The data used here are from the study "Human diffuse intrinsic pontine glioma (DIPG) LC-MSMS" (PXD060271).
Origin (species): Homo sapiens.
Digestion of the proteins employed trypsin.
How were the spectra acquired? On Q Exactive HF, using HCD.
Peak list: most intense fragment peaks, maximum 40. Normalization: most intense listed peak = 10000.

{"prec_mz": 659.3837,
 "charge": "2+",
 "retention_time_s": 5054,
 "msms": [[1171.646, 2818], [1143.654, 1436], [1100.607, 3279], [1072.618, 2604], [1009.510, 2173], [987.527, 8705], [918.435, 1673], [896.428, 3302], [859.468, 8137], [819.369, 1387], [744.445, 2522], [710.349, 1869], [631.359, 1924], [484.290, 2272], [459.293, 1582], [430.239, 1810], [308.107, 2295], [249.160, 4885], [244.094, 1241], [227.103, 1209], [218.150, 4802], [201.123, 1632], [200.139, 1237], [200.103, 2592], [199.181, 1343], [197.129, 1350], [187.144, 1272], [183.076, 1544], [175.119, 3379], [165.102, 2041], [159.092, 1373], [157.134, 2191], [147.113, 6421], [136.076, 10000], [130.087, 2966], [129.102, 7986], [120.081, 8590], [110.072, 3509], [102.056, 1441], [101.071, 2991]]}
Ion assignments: 147.113 -> y1 +K, 218.150 -> y2 +A, 459.293 -> y4 +QL, 484.290 -> b4, 631.359 -> b5 +F, 744.445 -> b6 +L, 859.468 -> b7 +D, 430.239 -> b7^2, 987.527 -> b8 +Q, 1100.607 -> b9 +L, 1171.646 -> b10 +A, 129.102 -> y1-H2O, 130.087 -> y1-NH3, 200.139 -> y2-H2O, 201.123 -> y2-NH3, 1072.618 -> a9, 1143.654 -> a10, 244.094 -> internal-DQ, 101.071 -> Imm-Q, 120.081 -> Imm-F
Proposed peptide: VRLDFLDQLAK (almost certain, 99%)
Modified residues: none | Theoretical neutral mass: 1316.7452 Da | Matched intensity: 60% | Cleavages seen: 7 of 10 | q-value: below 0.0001